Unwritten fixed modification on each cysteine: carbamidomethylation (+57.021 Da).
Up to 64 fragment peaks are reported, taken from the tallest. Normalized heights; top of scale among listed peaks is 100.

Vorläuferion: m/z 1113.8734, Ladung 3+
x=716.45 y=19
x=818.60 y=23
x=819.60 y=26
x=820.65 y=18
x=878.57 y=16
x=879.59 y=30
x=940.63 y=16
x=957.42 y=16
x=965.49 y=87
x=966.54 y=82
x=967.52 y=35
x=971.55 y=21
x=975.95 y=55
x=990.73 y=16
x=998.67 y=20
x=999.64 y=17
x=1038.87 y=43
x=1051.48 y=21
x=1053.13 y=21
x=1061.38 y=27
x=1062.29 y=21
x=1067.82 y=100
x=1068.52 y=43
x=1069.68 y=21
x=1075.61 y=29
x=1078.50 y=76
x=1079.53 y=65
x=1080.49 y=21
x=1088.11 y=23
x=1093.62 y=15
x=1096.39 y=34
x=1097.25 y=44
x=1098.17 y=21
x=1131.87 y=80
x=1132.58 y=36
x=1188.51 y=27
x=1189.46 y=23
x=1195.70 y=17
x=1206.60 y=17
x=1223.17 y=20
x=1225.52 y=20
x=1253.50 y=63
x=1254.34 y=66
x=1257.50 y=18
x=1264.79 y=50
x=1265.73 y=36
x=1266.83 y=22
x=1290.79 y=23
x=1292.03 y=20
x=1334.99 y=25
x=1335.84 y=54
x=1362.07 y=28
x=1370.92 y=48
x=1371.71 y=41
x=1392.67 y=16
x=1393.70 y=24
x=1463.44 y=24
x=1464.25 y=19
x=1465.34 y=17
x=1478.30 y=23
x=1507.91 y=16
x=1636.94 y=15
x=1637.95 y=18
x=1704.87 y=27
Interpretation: VSNNGEAYGWKPSPSEPFQWISYNDVLVR
Estimated probability: 90%
Competing matches: none close
Theoretical neutral mass: 3338.5996 Da
Mass error: -0.4 ppm
Bonds covered: 9 of 28
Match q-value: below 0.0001
Measured neutral mass: 3338.598 Da
Assignments:
x=716.45 y=19 <?>
x=818.60 y=23 <?>
x=819.60 y=26 <?>
x=820.65 y=18 <?>
x=878.57 y=16 <y7>
x=879.59 y=30 <?>
x=940.63 y=16 <?>
x=957.42 y=16 <?>
x=965.49 y=87 <y8>
x=966.54 y=82 <?>
x=967.52 y=35 <?>
x=971.55 y=21 <?>
x=975.95 y=55 <y16++ or y25+++>
x=990.73 y=16 <?>
x=998.67 y=20 <?>
x=999.64 y=17 <?>
x=1038.87 y=43 <b19++>
x=1051.48 y=21 <?>
x=1053.13 y=21 <?>
x=1061.38 y=27 <?>
x=1062.29 y=21 <?>
x=1067.82 y=100 <y18++>
x=1068.52 y=43 <?>
x=1069.68 y=21 <?>
x=1075.61 y=29 <?>
x=1078.50 y=76 <b10 or y9>
x=1079.53 y=65 <?>
x=1080.49 y=21 <?>
x=1088.11 y=23 <?>
x=1093.62 y=15 <?>
x=1096.39 y=34 <?>
x=1097.25 y=44 <?>
x=1098.17 y=21 <?>
x=1131.87 y=80 <y19++ or b20++>
x=1132.58 y=36 <?>
x=1188.51 y=27 <b11-H2O or b21++>
x=1189.46 y=23 <?>
x=1195.70 y=17 <?>
x=1206.60 y=17 <b11>
x=1223.17 y=20 <?>
x=1225.52 y=20 <?>
x=1253.50 y=63 <y21++>
x=1254.34 y=66 <?>
x=1257.50 y=18 <?>
x=1264.79 y=50 <y10>
x=1265.73 y=36 <y10 isotope>
x=1266.83 y=22 <?>
x=1290.79 y=23 <?>
x=1292.03 y=20 <?>
x=1334.99 y=25 <y22++>
x=1335.84 y=54 <?>
x=1362.07 y=28 <?>
x=1370.92 y=48 <?>
x=1371.71 y=41 <?>
x=1392.67 y=16 <y11>
x=1393.70 y=24 <?>
x=1463.44 y=24 <y25++>
x=1464.25 y=19 <?>
x=1465.34 y=17 <?>
x=1478.30 y=23 <?>
x=1507.91 y=16 <?>
x=1636.94 y=15 <y13>
x=1637.95 y=18 <y13 isotope>
x=1704.87 y=27 <?>

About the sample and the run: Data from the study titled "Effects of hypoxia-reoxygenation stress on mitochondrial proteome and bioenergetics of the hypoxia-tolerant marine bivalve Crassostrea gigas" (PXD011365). Organism: Magallana gigas. Conditions of this sample: material: gill mitochondria; extract: phosphoprotein-enriched mitochondrial proteins. The enzyme used for digestion was trypsin. Low-resolution MS/MS; allow 0.5 m/z on fragment masses.